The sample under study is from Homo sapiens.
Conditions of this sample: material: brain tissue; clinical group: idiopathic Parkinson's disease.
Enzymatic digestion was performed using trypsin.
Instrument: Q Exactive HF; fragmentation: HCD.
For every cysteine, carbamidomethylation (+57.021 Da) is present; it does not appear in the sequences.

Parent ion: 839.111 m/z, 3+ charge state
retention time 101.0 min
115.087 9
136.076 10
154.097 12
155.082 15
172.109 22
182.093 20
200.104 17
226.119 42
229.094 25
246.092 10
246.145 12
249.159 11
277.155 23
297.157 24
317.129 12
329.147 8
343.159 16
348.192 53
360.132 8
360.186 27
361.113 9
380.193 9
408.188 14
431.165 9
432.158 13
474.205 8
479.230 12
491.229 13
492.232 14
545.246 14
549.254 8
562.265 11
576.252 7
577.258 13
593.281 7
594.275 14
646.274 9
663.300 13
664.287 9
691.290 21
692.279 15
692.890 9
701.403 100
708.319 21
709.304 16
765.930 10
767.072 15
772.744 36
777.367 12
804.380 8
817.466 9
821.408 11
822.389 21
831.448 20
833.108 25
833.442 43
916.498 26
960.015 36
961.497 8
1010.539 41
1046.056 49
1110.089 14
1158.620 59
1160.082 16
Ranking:
1) QAPQATSGLMEPPGPSTPIVQRPR 90%
Modifications: none
Calculated monoisotopic mass: 2514.3013 Da
Share of listed intensity explained: 53%
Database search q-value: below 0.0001
Source protein: Synapsin-3 (SYN3, O14994)
Measured neutral mass: 2514.311 Da
Interpreted peaks: int PG (155.082) | a2 (172.109) | b2-H2O (182.093) | b2 (200.104) | int PQ (226.119) | b3 (297.157) | int GPST (343.159) | b4-NH3 (408.188) | b5-NH3 (479.230) | y13-NH3++ (692.890) | y13++ (701.403) | y14++ (765.930) | y22+++ (772.744) | y15++ (831.448) | prec-H2O+++ (833.108) | prec-NH3+++ (833.442) | y17++ (916.498) | y18++ (960.015) | y19++ (1010.539) | y20++ (1046.056) | y21++ (1110.089) | y22++ (1158.620)